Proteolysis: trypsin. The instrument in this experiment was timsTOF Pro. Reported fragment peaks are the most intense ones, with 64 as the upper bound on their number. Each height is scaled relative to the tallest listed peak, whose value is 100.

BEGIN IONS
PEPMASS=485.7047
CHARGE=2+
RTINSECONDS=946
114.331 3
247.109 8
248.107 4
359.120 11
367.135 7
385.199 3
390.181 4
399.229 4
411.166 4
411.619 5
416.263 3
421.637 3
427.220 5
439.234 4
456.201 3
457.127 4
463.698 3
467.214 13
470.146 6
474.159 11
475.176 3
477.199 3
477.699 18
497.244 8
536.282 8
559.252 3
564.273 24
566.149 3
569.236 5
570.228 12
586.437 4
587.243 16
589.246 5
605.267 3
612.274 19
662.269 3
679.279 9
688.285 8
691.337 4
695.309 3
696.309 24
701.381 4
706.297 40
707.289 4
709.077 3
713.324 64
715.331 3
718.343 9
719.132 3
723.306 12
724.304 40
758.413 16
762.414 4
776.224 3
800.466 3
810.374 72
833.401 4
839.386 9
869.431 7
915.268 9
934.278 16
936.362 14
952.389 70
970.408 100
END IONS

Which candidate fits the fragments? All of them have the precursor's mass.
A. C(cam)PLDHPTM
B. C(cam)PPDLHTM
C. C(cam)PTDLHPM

Answer C: C(cam)PTDLHPM.

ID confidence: 99%
Peak labels: 247.109 y2 +PM | 497.244 y4 +LH | 612.274 y5 +D | 713.324 y6 +T | 810.374 y7 +P | 474.159 b4 | 587.243 b5 +L | 724.304 b6 +H | 695.309 y6-18 | 569.236 b5-18 | 706.297 b6-18 | 559.252 a5 | 696.309 a6 | 477.199 p-17^2 | 970.408 p | 564.273 PTDLH internal